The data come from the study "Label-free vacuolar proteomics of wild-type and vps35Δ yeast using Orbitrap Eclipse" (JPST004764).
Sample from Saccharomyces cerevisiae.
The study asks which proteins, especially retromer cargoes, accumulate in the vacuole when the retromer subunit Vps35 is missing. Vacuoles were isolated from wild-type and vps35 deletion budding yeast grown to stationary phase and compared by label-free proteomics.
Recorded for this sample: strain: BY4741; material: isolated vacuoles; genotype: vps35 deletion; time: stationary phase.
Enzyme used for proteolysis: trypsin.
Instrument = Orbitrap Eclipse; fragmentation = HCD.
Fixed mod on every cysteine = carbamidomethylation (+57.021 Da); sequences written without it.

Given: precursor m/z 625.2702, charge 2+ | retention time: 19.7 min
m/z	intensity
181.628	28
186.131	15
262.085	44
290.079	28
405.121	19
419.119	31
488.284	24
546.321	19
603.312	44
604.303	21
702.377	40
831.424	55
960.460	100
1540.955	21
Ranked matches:
  CEEEVDAIER: almost certain
PTMs: only the fixed ones
Calculated monoisotopic mass: 1248.5292 Da
Error: -2.7 ppm
Explained intensity: 75%
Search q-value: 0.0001
Fragment annotation: 488.284 is y4 | 603.312 is y5 | 702.377 is y6 | 831.424 is y7 | 960.460 is y8 | 290.079 is b2 | 419.119 is b3 | 262.085 is a2